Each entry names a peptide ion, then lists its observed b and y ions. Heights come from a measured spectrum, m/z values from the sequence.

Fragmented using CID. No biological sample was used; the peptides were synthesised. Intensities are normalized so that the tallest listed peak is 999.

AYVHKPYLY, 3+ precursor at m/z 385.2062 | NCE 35
919.50, 1 (y7)
859.45, 2 (b7)
820.44, 8 (y6)
696.38, 2 (b6)
683.38, 29 (y5)
599.33, 7 (b5)
555.28, 27 (y4)
541.79, 504 (y8²⁺)
471.24, 39 (b4)
460.26, 999 (y7²⁺)
458.23, 13 (y3)
430.23, 44 (b7²⁺)
410.72, 39 (y6²⁺)
348.70, 28 (b6²⁺)
342.19, 29 (y5²⁺)
334.18, 22 (b3)
300.17, 12 (b5²⁺)
295.17, 33 (y2)
236.12, 38 (b4²⁺)
235.11, 191 (b2)
182.08, 799 (y1)

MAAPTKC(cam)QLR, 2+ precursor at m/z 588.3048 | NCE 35
1044.56, 27 (y9)
1001.49, 26 (b9)
973.52, 70 (y8)
902.49, 420 (y7)
888.41, 9 (b8)
805.43, 79 (y6)
760.35, 8 (b7)
704.39, 93 (y5)
600.32, 6 (b6)
576.29, 178 (y4)
522.78, 133 (y9²⁺)
501.25, 13 (b9²⁺)
487.27, 621 (y8²⁺)
472.22, 8 (b5)
451.75, 999 (y7²⁺)
416.26, 32 (y3)
403.22, 49 (y6²⁺)
380.68, 4 (b7²⁺)
371.17, 5 (b4)
352.70, 40 (y5²⁺)
300.66, 3 (b6²⁺)
288.20, 11 (y2)
274.12, 91 (b3)
203.08, 54 (b2)
175.12, 25 (y1)

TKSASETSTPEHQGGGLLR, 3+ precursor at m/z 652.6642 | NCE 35
1568.77, 1 (y15)
1555.70, 1 (b16)
1498.68, 1 (b15)
1481.73, 1 (y14)
1352.69, 26 (y13)
1256.58, 17 (b12)
1251.64, 45 (y12)
1164.61, 56 (y11)
1119.52, 82 (b11)
1063.56, 429 (y10)
990.47, 11 (b10)
966.51, 24 (y9)
893.42, 144 (b9)
837.47, 195 (y8)
834.89, 52 (b17²⁺)
820.41, 999 (y16²⁺)
792.37, 49 (b8)
784.89, 820 (y15²⁺)
778.35, 20 (b16²⁺)
741.37, 277 (y14²⁺)
721.33, 39 (b14²⁺)
705.34, 51 (b7)
700.41, 340 (y7)
692.82, 221 (b13²⁺)
676.85, 443 (y13²⁺)
628.79, 283 (b12²⁺)
626.33, 224 (y12²⁺)
604.29, 114 (b6)
582.81, 156 (y11²⁺)
572.35, 519 (y6)
560.26, 86 (b11²⁺)
532.29, 553 (y10²⁺)
515.33, 80 (y5)
483.76, 28 (y9²⁺)
475.25, 33 (b5)
458.31, 57 (y4)
447.21, 3 (b9²⁺)
419.24, 242 (y8²⁺)
401.29, 35 (y3)
388.22, 48 (b4)
353.17, 12 (b7²⁺)
350.71, 14 (y7²⁺)
317.18, 60 (b3)
288.20, 32 (y2)
258.17, 3 (y5²⁺)
238.13, 7 (b5²⁺)
230.15, 196 (b2)
229.66, 4 (y4²⁺)
201.15, 3 (y3²⁺)

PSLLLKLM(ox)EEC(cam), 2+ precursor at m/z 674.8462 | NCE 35
1251.63, 81 (y10)
1170.64, 747 (b10)
1164.60, 223 (y9)
1051.52, 420 (y8)
1041.60, 349 (b9)
938.43, 996 (y7)
912.56, 482 (b8)
825.35, 999 (y6)
765.52, 357 (b7)
697.25, 390 (y5)
652.44, 350 (b6)
626.32, 38 (y10²⁺)
585.83, 369 (b10²⁺)
584.17, 225 (y4)
582.80, 51 (y9²⁺)
526.26, 25 (y8²⁺)
524.34, 635 (b5)
521.30, 22 (b9²⁺)
456.78, 7 (b8²⁺)
437.13, 111 (y3)
413.18, 5 (y6²⁺)
411.26, 396 (b4)
383.27, 250 (b7²⁺)
308.09, 76 (y2)
298.18, 294 (b3)

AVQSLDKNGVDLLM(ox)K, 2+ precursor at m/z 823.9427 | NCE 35
1500.77, 78 (b14)
1476.77, 10 (y13)
1353.74, 275 (b13)
1348.71, 193 (y12)
1261.68, 102 (y11)
1240.65, 186 (b12)
1148.60, 396 (y10)
1127.57, 999 (b11)
1033.57, 500 (y9)
1012.54, 198 (b10)
913.47, 34 (b9)
905.48, 358 (y8)
856.45, 156 (b8)
788.42, 72 (y14²⁺)
750.89, 27 (b14²⁺)
742.41, 125 (b7)
738.89, 272 (y13²⁺)
734.41, 94 (y6)
677.37, 52 (b13²⁺)
674.86, 156 (y12²⁺)
635.34, 225 (y5)
631.34, 24 (y11²⁺)
620.83, 153 (b12²⁺)
614.31, 201 (b6)
574.80, 19 (y10²⁺)
564.29, 96 (b11²⁺)
520.32, 527 (y4)
517.29, 12 (y9²⁺)
499.29, 52 (b5)
457.24, 64 (b9²⁺)
453.24, 25 (y8²⁺)
407.23, 106 (y3)
396.22, 1 (y7²⁺)
386.20, 63 (b4)
371.71, 7 (b7²⁺)
299.17, 52 (b3)
294.15, 167 (y2)

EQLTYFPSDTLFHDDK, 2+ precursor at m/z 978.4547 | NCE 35
1826.86, 1 (y15)
1809.80, 7 (b15)
1698.80, 20 (y14)
1694.77, 25 (b14)
1585.72, 84 (y13)
1579.74, 17 (b13)
1484.67, 123 (y12)
1442.68, 13 (b12)
1321.61, 481 (y11)
1295.62, 11 (b11)
1182.53, 3 (b10)
1174.54, 999 (y10)
1081.48, 11 (b9)
1077.48, 51 (y9)
990.45, 29 (y8)
966.46, 5 (b8)
913.93, 25 (y15²⁺)
905.40, 44 (b15²⁺)
879.42, 5 (b7)
875.43, 107 (y7)
793.36, 58 (y13²⁺)
790.38, 5 (b13²⁺)
782.37, 82 (b6)
774.38, 28 (y6)
742.84, 22 (y12²⁺)
661.31, 113 (y11²⁺)
661.29, 113 (y5)
635.30, 32 (b5)
539.25, 3 (y9²⁺)
514.23, 66 (y4)
472.24, 14 (b4)
377.17, 30 (y3)
371.19, 20 (b3)

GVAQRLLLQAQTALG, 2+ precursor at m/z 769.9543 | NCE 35
1350.79, 10 (b13)
1311.77, 1 (y12)
1279.75, 16 (b12)
1183.72, 3 (y11)
1178.70, 86 (b11)
1050.64, 117 (b10)
1027.61, 6 (y10)
979.60, 205 (b9)
914.53, 11 (y9)
851.55, 175 (b8)
801.45, 72 (y8)
741.44, 57 (y14²⁺)
738.46, 153 (b7)
732.44, 999 (b14²⁺)
691.91, 10 (y13²⁺)
688.36, 94 (y7)
675.90, 390 (b13²⁺)
656.39, 21 (y12²⁺)
640.38, 156 (b12²⁺)
625.38, 32 (b6)
592.36, 1 (y11²⁺)
589.85, 56 (b11²⁺)
560.30, 57 (y6)
525.82, 16 (b10²⁺)
512.29, 23 (b5)
490.31, 47 (b9²⁺)
489.27, 39 (y5)
426.28, 4 (b8²⁺)
361.21, 23 (y4)
356.19, 8 (b4)
260.16, 3 (y3)
228.13, 1 (b3)

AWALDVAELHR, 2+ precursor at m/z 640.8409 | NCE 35
1209.64, 2 (y10)
1106.56, 193 (b10)
1023.56, 631 (y9)
969.50, 93 (b9)
952.52, 550 (y8)
856.42, 117 (b8)
839.44, 999 (y7)
727.38, 107 (b7)
724.41, 648 (y6)
656.34, 114 (b6)
625.34, 921 (y5)
605.32, 222 (y10²⁺)
557.27, 222 (b5)
554.30, 421 (y4)
553.79, 54 (b10²⁺)
512.28, 876 (y9²⁺)
476.76, 198 (y8²⁺)
442.24, 112 (b4)
425.26, 337 (y3)
420.22, 58 (y7²⁺)
362.71, 22 (y6²⁺)
329.16, 467 (b3)
313.17, 29 (y5²⁺)
312.18, 215 (y2)
258.12, 410 (b2)

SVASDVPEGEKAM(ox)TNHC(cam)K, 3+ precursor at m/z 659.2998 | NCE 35
1418.65, 1 (b14)
1417.62, 2 (y12)
1320.57, 1 (y11)
1317.60, 1 (b13)
1191.52, 3 (y10)
1134.50, 1 (y9)
1099.53, 1 (b11)
1005.46, 4 (y8)
971.43, 5 (b10)
915.39, 7 (b17²⁺)
877.37, 16 (y7)
859.88, 741 (y15²⁺)
842.39, 13 (b9)
816.36, 354 (y14²⁺)
806.33, 7 (y6)
785.37, 7 (b8)
758.85, 304 (y13²⁺)
709.83, 999 (b14²⁺)
709.31, 999 (y12²⁺)
656.33, 1 (b7)
596.27, 34 (y10²⁺)
585.79, 14 (b12²⁺)
559.27, 85 (b6)
558.25, 9 (y4)
550.27, 7 (b11²⁺)
503.23, 17 (y8²⁺)
460.20, 39 (b5)
444.20, 10 (y3)
439.19, 5 (y7²⁺)
345.18, 43 (b4)
330.15, 3 (y5²⁺)
307.14, 9 (y2)
258.14, 59 (b3)
187.11, 21 (b2)

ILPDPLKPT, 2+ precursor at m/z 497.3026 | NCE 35
880.51, 2 (y8)
874.54, 1 (b8)
777.49, 112 (b7)
767.43, 689 (y7)
670.38, 16 (y6)
649.39, 10 (b6)
555.35, 158 (y5)
536.31, 1 (b5)
458.30, 2 (y4)
440.76, 23 (y8²⁺)
439.26, 19 (b4)
437.77, 9 (b8²⁺)
389.25, 1 (b7²⁺)
384.22, 999 (y7²⁺)
345.21, 8 (y3)
335.69, 1 (y6²⁺)
278.18, 9 (y5²⁺)
227.18, 245 (b2)
217.12, 74 (y2)

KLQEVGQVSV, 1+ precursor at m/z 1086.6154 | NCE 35
969.54, 284 (b9)
958.52, 17 (y9)
882.50, 999 (b8)
845.44, 29 (y8)
783.44, 240 (b7)
717.38, 18 (y7)
655.38, 67 (b6)
598.36, 179 (b5)
588.34, 15 (y6)
499.29, 39 (b4)
489.27, 6 (y5)
432.25, 2 (y4)
370.24, 17 (b3)